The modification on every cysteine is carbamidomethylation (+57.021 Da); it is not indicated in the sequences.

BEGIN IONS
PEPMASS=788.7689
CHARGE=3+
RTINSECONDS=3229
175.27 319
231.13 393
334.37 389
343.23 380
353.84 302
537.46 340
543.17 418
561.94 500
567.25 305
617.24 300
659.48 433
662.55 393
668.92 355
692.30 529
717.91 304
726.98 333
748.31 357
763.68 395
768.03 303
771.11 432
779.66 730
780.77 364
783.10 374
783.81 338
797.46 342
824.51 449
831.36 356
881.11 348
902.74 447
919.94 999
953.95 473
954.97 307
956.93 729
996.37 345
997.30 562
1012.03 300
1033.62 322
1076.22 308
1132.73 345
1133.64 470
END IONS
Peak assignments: none made
Candidates, best first: no reliable match
Precursor neutral mass: 2363.285 Da

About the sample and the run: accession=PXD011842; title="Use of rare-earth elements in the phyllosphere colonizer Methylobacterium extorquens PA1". Taxon: Methylorubrum extorquens PA1. Sample details: strain: PA1; material: bacterial cells; setting: in planta (Arabidopsis thaliana phyllosphere). Digestion: trypsin. Data were collected with HCD fragmentation on Orbitrap Fusion. MS2 resolution: low (0.5 m/z tolerance).